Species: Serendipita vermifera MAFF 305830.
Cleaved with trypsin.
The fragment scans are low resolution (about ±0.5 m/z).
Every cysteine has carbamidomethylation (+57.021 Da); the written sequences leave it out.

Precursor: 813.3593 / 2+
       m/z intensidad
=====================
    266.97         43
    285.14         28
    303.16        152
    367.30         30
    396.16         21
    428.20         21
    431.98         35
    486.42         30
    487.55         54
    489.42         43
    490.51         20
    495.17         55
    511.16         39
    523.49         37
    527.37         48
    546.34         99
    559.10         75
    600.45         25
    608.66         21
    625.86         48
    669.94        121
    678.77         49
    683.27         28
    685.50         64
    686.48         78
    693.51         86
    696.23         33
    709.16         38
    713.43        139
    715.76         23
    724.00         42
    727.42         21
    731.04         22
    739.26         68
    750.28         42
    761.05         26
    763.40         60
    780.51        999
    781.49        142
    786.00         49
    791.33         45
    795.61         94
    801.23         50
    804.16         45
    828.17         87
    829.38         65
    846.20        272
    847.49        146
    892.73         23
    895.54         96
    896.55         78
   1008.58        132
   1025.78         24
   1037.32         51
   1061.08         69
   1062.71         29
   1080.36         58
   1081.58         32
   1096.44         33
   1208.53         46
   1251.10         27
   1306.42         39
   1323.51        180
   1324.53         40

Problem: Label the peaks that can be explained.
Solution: 780.51 y7; 846.20 b9; 1323.51 b14; 303.16 y2; 781.49 y7 13C; 713.43 b8-18; 1008.58 y9; 669.94 y13^2; 546.34 y5; 895.54 y8; 828.17 b9-18; 763.40 y7-17; 1080.36 b11; 1208.53 b13; 1324.53 b14 13C; 683.27 y6; 285.14 y2-18; 727.42 y14^2

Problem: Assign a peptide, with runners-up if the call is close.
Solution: ATDSGGELDPHGADQR 0.99

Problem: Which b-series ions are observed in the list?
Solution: b9, b11, b13 and b14.

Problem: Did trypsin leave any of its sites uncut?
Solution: The peptide contains none.